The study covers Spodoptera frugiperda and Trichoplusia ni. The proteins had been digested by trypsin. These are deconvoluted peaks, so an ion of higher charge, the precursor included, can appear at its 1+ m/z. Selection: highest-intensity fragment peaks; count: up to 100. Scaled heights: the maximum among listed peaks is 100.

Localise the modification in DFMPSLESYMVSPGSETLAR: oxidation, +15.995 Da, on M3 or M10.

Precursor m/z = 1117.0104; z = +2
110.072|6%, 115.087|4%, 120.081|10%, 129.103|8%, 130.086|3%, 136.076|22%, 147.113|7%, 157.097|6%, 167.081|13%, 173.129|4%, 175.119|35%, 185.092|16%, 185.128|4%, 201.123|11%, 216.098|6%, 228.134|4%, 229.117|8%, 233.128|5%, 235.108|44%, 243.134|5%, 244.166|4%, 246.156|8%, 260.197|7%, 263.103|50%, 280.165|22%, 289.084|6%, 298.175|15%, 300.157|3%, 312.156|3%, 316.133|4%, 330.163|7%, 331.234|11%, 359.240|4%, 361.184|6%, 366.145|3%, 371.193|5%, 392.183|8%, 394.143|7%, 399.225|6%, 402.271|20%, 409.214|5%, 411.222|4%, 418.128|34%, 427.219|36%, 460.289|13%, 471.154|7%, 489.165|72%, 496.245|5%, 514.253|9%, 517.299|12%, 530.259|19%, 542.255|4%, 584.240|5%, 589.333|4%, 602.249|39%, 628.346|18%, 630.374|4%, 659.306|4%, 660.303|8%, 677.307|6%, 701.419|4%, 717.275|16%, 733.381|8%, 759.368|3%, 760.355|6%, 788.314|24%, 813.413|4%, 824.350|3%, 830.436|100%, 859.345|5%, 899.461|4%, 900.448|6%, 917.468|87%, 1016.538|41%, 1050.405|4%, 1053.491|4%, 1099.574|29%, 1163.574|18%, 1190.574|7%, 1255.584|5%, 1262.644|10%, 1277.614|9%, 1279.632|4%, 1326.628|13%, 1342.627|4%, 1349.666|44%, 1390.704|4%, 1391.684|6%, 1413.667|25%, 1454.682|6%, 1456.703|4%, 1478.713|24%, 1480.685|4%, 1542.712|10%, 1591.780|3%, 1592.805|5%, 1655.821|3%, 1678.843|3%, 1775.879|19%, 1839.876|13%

M10 bears the modification, and the peptide is DFMPSLESYM(+15.99)VSPGSETLAR. Ion(s) y11 at 1163.574, y13 at 1413.667 and y17 at 1839.876: match for M10, no match for M3.

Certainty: confident
Peak annotations:
m/z 175.119: y1
m/z 246.156: y2
m/z 359.240: y3
m/z 460.289: y4
m/z 589.333: y5
m/z 733.381: y7
m/z 830.436: y8
m/z 917.468: y9
m/z 1016.538: y10
m/z 1163.574: y11
m/z 1326.628: y12
m/z 1413.667: y13
m/z 1542.712: y14
m/z 1839.876: y17
m/z 263.103: b2
m/z 394.143: b3
m/z 813.413: y8-NH3
m/z 899.461: y9-H2O
m/z 900.448: y9-NH3
m/z 1099.574: y11-CH4SO
m/z 1262.644: y12-CH4SO
m/z 1349.666: y13-CH4SO
m/z 1478.713: y14-CH4SO
m/z 1775.879: y17-CH4SO
m/z 235.108: a2
m/z 366.145: a3
m/z 157.097: int. PS-CO
m/z 167.081: int. PS-H2O
m/z 173.129: int. SL-CO
m/z 185.092: int. PS
m/z 185.128: int. LA
m/z 201.123: int. SL
m/z 243.134: int. LE
m/z 280.165: int. PSL-H2O
m/z 298.175: int. PSL
m/z 316.133: int. MPS
m/z 427.219: int. PSLE
m/z 514.253: int. PSLES
m/z 120.081: immonium F
m/z 136.076: immonium Y